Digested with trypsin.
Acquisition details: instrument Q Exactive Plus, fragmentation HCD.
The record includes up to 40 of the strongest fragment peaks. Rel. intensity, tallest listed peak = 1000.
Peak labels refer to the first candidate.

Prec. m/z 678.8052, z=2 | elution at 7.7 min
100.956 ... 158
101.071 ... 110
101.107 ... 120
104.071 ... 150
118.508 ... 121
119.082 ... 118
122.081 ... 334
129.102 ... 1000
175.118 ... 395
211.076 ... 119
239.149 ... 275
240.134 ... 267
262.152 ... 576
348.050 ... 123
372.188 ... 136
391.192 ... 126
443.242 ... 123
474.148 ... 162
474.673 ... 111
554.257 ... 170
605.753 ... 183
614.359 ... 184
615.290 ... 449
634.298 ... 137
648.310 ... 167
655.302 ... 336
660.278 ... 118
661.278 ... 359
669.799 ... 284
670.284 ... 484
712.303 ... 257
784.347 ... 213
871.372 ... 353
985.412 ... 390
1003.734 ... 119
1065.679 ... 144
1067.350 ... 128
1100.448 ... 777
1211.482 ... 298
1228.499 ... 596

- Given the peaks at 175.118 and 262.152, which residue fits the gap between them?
  The interval measures 87.034 and matches serine (S), residue mass 87.032.

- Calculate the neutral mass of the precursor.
  Result 1355.596 Da; calc: (m/z − 1.00728) × 2.

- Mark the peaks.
  175.118 y1, 262.152 y2, 391.192 y3, 554.257 y4, 655.302 y5, 784.347 y6, 871.372 y7, 985.412 y8, 1100.448 y9, 1228.499 y10, 372.188 b3, 1211.482 y10-NH3, 605.753 y10-H2O++, 239.149 b2-H2O, 240.134 b2-NH3, 101.107 a1, 669.799 prec-H2O++, 670.284 prec-NH3++, 101.071 imm(Q)

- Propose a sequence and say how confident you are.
  KQDNSETYESR, probability 99%

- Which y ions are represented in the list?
  y1, y2, y3, y4, y5, y6, y7, y8, y9 and y10.

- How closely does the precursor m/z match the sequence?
  The mass error is +0.4 ppm, as the calculated m/z is 678.8049.

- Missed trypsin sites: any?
  The count is 1, after K1.

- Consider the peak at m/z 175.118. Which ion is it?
  mz=175.118; ion=y1; description=the last residue (R), charge 1+